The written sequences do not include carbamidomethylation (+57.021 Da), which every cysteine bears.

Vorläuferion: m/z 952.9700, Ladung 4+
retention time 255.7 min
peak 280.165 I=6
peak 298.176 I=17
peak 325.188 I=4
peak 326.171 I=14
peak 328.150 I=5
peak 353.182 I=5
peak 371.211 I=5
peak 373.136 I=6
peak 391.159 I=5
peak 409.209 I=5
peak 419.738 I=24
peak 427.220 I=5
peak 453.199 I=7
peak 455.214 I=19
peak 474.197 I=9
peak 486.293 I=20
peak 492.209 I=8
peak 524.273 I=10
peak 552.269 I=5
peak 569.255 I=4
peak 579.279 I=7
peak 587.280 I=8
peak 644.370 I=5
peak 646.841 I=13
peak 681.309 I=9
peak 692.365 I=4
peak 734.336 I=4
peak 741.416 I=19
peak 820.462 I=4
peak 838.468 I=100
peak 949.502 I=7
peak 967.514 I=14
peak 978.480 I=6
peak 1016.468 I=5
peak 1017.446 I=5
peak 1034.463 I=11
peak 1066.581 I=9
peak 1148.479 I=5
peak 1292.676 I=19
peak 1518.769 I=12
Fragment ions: 280.165 -> internal-PVT-H2O | 298.176 -> internal-PVT | 326.171 -> internal-EPV | 328.150 -> internal-TPE | 353.182 -> internal-PPSA | 371.211 -> y7²⁺ | 373.136 -> internal-NEE | 391.159 -> b3 | 419.738 -> y8²⁺ | 427.220 -> internal-EPVT | 453.199 -> internal-PEPE | 455.214 -> internal-EEPV | 474.197 -> b4-H2O | 486.293 -> y4 | 492.209 -> b4 | 524.273 -> internal-PVTPE | 552.269 -> internal-PEPEV | 579.279 -> internal-PPSAPE | 587.280 -> b5-H2O | 646.841 -> y12²⁺ | 681.309 -> internal-PEPEVE | 734.336 -> b6 | 741.416 -> y7 | 820.462 -> y8-H2O | 838.468 -> y8 | 949.502 -> y9-H2O | 967.514 -> y9 | 1034.463 -> b8 | 1066.581 -> y10 | 1148.479 -> b9-NH3 | 1292.676 -> y12 | 1518.769 -> y14
Proposed peptide: DFQTLENWMLQTLNEEPVTPEPEVEPPSAPELK as its M+1 isotope
Reliability: 0.85
PTMs: none
Elemental formula: C170H259N39O58S
Theoretical neutral mass: 3806.8237 Da

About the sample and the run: Sampled organism(s): Homo sapiens. The sample: material: colon mucosa biopsy (sigmoid); clinical group: ulcerative colitis (non-inflamed tissue); method: nanoLC C18, Q Exactive Plus, positive DDA, label-free. Proteins were subjected to digestion with trypsin. Precursor fragmentation: HCD.